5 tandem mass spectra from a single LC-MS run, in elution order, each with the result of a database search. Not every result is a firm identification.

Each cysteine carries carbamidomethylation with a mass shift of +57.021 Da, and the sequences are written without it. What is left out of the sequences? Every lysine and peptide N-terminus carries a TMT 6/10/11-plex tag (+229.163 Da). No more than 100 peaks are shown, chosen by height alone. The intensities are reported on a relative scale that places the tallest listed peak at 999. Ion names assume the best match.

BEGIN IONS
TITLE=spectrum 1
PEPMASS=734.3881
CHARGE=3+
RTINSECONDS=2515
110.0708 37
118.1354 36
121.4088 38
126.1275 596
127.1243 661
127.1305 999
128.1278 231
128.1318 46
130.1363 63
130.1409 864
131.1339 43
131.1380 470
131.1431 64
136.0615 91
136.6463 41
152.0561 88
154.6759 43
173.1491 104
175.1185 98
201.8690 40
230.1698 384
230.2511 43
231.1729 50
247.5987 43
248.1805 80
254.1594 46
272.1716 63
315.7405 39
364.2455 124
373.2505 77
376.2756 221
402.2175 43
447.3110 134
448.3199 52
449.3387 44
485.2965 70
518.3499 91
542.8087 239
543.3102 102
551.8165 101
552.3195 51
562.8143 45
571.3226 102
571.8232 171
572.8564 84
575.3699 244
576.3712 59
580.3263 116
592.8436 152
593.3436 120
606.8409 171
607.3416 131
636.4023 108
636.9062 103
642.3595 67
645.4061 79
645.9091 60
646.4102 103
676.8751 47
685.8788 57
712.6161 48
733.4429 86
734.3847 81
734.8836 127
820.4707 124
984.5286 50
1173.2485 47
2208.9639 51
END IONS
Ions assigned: 376.2756: y1; 447.3110: y2; 518.3499: y3; 575.3699: y4; 646.4102: y5; 820.4707: y7; 364.2455: b3-H3PO4++; 485.2965: b6-H3PO4++; 542.8087: b7-H3PO4++; 571.3226: b8-H3PO4++; 606.8409: b9-H3PO4++; 642.3595: b10-H3PO4++; 685.8788: b11-H3PO4++; 734.3847: precursor+++; 230.1698: cleaved tag; 126.1275: reporter ion; 127.1243: reporter ion; 127.1305: reporter ion; 128.1278: reporter ion; 128.1318: reporter ion; 130.1363: reporter ion; 130.1409: reporter ion; 131.1339: reporter ion; 131.1380: reporter ion; 131.1431: reporter ion; 231.1729: cleaved tag isotope; 543.3102: b7-H3PO4++ isotope; 576.3712: y4 isotope; 607.3416: b9-H3PO4++ isotope
Best match: KAS[Phospho]GGQDGAASSAGAAK
Conf.: 0.99
Competing matches: none close

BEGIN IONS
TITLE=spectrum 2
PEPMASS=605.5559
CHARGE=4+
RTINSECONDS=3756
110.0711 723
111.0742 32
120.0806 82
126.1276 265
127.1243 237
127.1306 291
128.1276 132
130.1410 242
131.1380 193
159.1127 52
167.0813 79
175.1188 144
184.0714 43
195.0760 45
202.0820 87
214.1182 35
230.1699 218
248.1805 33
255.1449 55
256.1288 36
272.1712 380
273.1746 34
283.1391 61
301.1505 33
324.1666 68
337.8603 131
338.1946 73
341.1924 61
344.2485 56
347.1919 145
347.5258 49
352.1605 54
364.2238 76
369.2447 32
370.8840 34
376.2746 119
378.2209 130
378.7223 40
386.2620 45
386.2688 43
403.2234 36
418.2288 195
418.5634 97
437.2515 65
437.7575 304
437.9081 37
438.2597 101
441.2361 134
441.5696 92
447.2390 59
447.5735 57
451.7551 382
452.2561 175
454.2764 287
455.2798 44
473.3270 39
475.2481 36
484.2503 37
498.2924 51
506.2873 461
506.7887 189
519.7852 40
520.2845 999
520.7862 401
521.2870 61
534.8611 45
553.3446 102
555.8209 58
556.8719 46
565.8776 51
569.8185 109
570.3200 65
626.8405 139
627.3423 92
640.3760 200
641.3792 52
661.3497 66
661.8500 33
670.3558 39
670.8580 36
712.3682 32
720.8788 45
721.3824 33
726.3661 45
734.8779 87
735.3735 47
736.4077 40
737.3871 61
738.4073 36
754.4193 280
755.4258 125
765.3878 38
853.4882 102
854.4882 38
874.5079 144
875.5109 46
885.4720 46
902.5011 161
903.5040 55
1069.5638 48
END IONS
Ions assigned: 175.1188: y1; 272.1712: y2; 386.2688: b1; 378.2209: b5++; 902.5011: b6; 451.7551: b6++; 520.2845: b7++; 347.1919: b7+++; 569.8185: b8++; 626.8405: b9++; 418.2288: b9+++; 670.3558: b10++; 447.2390: b10+++; 734.8779: b11++; 255.1449: y2-NH3; 341.1924: y3-H3PO4; 454.2764: y4-H3PO4; 553.3446: y5-H3PO4; 640.3760: y6-H3PO4; 754.4193: y7-H3PO4; 853.4882: y8-H3PO4; 1069.5638: y10-H3PO4; 738.4073: b5-NH3; 885.4720: b6-NH3; 661.3497: b10-H2O++; 726.3661: b11-NH3++; 874.5079: a6; 184.0714: internal NS-H2O; 202.0820: internal NS; 214.1182: internal VN; 283.1391: internal PGQ; 301.1505: internal VNS; 110.0711: imm H; 120.0806: imm F; 230.1699: cleaved tag; 126.1276: reporter ion; 127.1243: reporter ion; 127.1306: reporter ion; 128.1276: reporter ion; 130.1410: reporter ion; 131.1380: reporter ion; 111.0742: imm H isotope; 273.1746: y2 isotope; 347.5258: b7+++ isotope; 378.7223: b5++ isotope; 418.5634: b9+++ isotope; 447.5735: b10+++ isotope; 452.2561: b6++ isotope; 455.2798: y4-H3PO4 isotope; 520.7862: b7++ isotope; 521.2870: b7++ 2nd isotope; 570.3200: b8++ isotope; 627.3423: b9++ isotope; 641.3792: y6-H3PO4 isotope; 661.8500: b10-H2O++ isotope; 670.8580: b10++ isotope; 735.3735: b11++ isotope; 755.4258: y7-H3PO4 isotope; 854.4882: y8-H3PO4 isotope; 875.5109: a6 isotope; 903.5040: b6 isotope
Best match: RPGQSFHVNSEVNSVLS[Phospho]PR
Conf.: 0.99
Competing matches: none close

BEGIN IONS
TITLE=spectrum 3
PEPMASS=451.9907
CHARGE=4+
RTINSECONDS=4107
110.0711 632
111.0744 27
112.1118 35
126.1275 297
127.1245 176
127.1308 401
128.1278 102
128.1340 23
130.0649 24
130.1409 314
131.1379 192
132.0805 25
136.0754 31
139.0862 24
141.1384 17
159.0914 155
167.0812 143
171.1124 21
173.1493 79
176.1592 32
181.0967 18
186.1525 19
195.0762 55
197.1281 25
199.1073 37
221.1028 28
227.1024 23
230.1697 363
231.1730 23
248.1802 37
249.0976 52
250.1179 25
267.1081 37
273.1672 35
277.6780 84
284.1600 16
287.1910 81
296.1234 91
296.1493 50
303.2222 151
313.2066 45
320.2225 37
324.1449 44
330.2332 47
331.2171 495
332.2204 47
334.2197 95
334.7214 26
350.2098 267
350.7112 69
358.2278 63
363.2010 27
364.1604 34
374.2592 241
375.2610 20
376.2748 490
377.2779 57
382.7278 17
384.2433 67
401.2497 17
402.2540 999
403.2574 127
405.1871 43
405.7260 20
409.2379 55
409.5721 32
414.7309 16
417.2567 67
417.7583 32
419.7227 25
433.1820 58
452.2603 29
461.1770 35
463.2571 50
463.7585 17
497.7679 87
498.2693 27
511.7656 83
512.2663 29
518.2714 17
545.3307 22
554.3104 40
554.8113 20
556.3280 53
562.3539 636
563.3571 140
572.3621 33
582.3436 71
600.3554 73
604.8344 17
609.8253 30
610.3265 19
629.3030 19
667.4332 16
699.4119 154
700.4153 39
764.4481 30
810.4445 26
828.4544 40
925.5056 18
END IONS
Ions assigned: 376.2748: y1; 562.3539: y2; 699.4119: y3; 350.2098: y3++; 828.4544: y4; 414.7309: y4++; 925.5056: y5; 463.2571: y5++; 331.2171: b1; 402.2540: b2; 600.3554: b4; 545.3307: y2-NH3; 273.1672: y2-NH3++; 810.4445: y4-H2O; 405.7260: y4-H2O++; 497.7679: y6-H3PO4++; 554.3104: y7-H3PO4++; 604.8344: y8-H3PO4++; 384.2433: b2-H2O; 582.3436: b4-H2O; 303.2222: a1; 374.2592: a2; 572.3621: a4; 171.1124: internal PT-CO; 181.0967: internal PT-H2O; 199.1073: internal PT; 227.1024: internal PE; 249.0976: internal EH-H2O; 267.1081: internal EH; 296.1493: internal HW-CO; 324.1449: internal HW; 364.1604: internal PEH; 110.0711: imm H; 159.0914: imm W; 230.1697: cleaved tag; 126.1275: reporter ion; 127.1245: reporter ion; 127.1308: reporter ion; 128.1278: reporter ion; 128.1340: reporter ion; 130.1409: reporter ion; 131.1379: reporter ion; 111.0744: imm H isotope; 231.1730: cleaved tag isotope; 332.2204: b1 isotope; 350.7112: y3++ isotope; 375.2610: a2 isotope; 377.2779: y1 isotope; 403.2574: b2 isotope; 463.7585: y5++ isotope; 498.2693: y6-H3PO4++ isotope; 554.8113: y7-H3PO4++ isotope; 563.3571: y2 isotope; 700.4153: y3 isotope
Best match: TAPTLS[Phospho]PEHWK
Conf.: 0.99
Competing matches: none close

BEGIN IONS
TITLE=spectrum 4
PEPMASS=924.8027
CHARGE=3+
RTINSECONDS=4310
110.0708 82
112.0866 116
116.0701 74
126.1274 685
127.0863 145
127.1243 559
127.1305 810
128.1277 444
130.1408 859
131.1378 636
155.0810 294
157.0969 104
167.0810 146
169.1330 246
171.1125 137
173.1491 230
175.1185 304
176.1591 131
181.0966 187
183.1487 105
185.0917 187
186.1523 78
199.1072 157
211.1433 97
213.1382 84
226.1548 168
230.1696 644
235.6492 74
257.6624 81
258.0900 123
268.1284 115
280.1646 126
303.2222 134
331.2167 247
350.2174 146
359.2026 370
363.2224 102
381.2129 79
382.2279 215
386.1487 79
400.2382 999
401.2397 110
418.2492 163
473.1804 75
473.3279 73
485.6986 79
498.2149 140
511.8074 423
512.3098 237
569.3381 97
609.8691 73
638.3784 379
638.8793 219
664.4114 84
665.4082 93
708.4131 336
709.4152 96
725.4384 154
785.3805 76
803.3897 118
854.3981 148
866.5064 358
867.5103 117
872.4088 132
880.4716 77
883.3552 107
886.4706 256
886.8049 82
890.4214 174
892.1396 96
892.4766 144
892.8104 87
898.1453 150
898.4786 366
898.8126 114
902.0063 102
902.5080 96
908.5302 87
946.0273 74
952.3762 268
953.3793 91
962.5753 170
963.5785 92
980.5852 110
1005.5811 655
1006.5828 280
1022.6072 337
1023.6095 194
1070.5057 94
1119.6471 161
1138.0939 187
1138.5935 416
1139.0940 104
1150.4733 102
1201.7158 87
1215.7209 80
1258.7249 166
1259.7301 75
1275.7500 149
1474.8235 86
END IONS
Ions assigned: 175.1185: y1; 359.2026: y3; 725.4384: y6; 363.2224: y6++; 1022.6072: y9; 511.8074: y9++; 609.8691: y11++; 1275.7500: y12; 638.3784: y12++; 902.0063: y17++; 1138.0939: y21++; 331.2167: b1; 498.2149: b2; 883.3552: b5; 708.4131: y6-NH3; 908.5302: y8-NH3; 1005.5811: y9-NH3; 1258.7249: y12-NH3; 400.2382: b2-H3PO4; 785.3805: b5-H3PO4; 872.4088: b6-H3PO4; 952.3762: b6-H2O; 1070.5057: b8-H3PO4; 1150.4733: b8-H2O; 303.2222: a1; 892.1396: precursor-H3PO4+++; 127.0863: internal GP-CO; 155.0810: internal GP; 157.0969: internal SP-CO; 167.0810: internal SP-H2O; 171.1125: internal PT-CO; 181.0966: internal PT-H2O; 183.1487: internal LP-CO; 185.0917: internal SP; 199.1072: internal PT; 211.1433: internal LP; 258.0900: internal PC; 381.2129: internal PVPS; 386.1487: internal PCQ; 473.1804: internal PCQS; 664.4114: internal PSLPIR; 112.0866: imm R-NH3; 230.1696: cleaved tag; 126.1274: reporter ion; 127.1243: reporter ion; 127.1305: reporter ion; 128.1277: reporter ion; 130.1408: reporter ion; 131.1378: reporter ion; 401.2397: b2-H3PO4 isotope; 512.3098: y9++ isotope; 638.8793: y12++ isotope; 709.4152: y6-NH3 isotope; 892.4766: precursor-H3PO4+++ isotope; 892.8104: precursor-H3PO4+++ 2nd isotope; 902.5080: y17++ isotope; 953.3793: b6-H2O isotope; 1006.5828: y9-NH3 isotope; 1023.6095: y9 isotope; 1138.5935: y21++ isotope; 1139.0940: y21++ 2nd isotope; 1259.7301: y12-NH3 isotope
Best match: TS[Phospho]PCQSPTISEGPVPSLPIRPSR
Conf.: 0.80
Competing matches: TSPCQS[Phospho]PTISEGPVPSLPIRPSR (0.15)

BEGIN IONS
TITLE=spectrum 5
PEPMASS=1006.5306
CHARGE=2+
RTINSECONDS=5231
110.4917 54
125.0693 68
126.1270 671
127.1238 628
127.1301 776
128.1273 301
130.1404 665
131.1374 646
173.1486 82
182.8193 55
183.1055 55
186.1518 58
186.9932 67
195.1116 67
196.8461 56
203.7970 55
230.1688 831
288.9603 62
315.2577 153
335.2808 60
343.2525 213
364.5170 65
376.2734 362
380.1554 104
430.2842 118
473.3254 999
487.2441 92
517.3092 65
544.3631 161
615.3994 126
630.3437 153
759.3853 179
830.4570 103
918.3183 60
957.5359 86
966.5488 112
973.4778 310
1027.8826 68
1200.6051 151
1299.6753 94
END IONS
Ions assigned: 376.2734: y1; 473.3254: y2; 544.3631: y3; 615.3994: y4; 343.2525: b1; 430.2842: b2; 630.3437: b4-H3PO4; 759.3853: b5-H3PO4; 973.4778: b7-H3PO4; 1200.6051: b9-H3PO4; 1299.6753: b10-H3PO4; 315.2577: a1; 957.5359: precursor-H3PO4++; 230.1688: cleaved tag; 126.1270: reporter ion; 127.1238: reporter ion; 127.1301: reporter ion; 128.1273: reporter ion; 130.1404: reporter ion; 131.1374: reporter ion
Best match: ISMS[Phospho]EVDLNVAAPK
Conf.: 0.98
Competing matches: none close

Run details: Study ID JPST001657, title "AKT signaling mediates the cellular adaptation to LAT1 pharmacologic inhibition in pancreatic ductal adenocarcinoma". The specimen is from Homo sapiens. The study asks how pancreatic cancer cells adapt to pharmacologic inhibition of the amino acid transporter LAT1. MIA PaCa-2 cells were treated with the LAT1 inhibitor JPH203, and a second experiment combined it with the AKT inhibitor MK-2206. Each experiment is one TMT-multiplexed set: the phosphoproteomics set was enriched by IMAC and run as several fractions, and the combination set was run as two runs. Enzyme: trypsin. Spectra were acquired on Q Exactive.